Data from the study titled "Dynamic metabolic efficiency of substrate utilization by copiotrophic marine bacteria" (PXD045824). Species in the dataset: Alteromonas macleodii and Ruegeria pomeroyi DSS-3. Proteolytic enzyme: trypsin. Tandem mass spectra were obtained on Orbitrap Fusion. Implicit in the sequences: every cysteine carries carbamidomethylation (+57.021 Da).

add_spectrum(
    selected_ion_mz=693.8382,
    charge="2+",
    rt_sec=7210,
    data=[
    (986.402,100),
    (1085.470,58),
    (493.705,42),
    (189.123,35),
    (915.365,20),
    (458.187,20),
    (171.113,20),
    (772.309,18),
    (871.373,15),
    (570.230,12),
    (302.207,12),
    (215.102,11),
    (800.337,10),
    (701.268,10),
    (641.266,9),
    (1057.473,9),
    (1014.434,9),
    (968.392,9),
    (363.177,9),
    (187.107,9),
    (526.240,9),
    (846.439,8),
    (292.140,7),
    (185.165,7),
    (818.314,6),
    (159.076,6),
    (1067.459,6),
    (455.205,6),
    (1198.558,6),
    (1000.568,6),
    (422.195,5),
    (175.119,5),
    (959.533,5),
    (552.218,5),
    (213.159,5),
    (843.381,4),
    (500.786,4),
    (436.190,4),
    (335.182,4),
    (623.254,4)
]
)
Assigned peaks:
189.123 → y2
302.207 → y3
363.177 → b4
526.240 → b5
641.266 → b6
772.309 → b7
871.373 → b8
436.190 → b8^2+
986.402 → b9
493.705 → b9^2+
1085.470 → b10
1198.558 → b11
171.113 → y2-18
623.254 → b6-18
968.392 → b9-18
1067.459 → b10-18
335.182 → a4
843.381 → a8
1057.473 → a10
185.165 → int VL-28
187.107 → int VD-28
213.159 → int VL
215.102 → int VD
292.140 → int PGH
455.205 → int PGHY
570.230 → int PGHYD
701.268 → int PGHYDM
Sequences that fit:
1. APGHYDMVDVLGL 0.99
Formula: C62H95N15O19S
Theoretical neutral mass: 1385.6649 Da
Mass error: -2.2 ppm
Share of listed intensity explained: 80%
Cleavages seen: 8 of 12
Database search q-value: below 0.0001
Source protein: 4-hydroxy-tetrahydrodipicolinate reductase (dapB, Q5LLT7)
Taxon: Ruegeria pomeroyi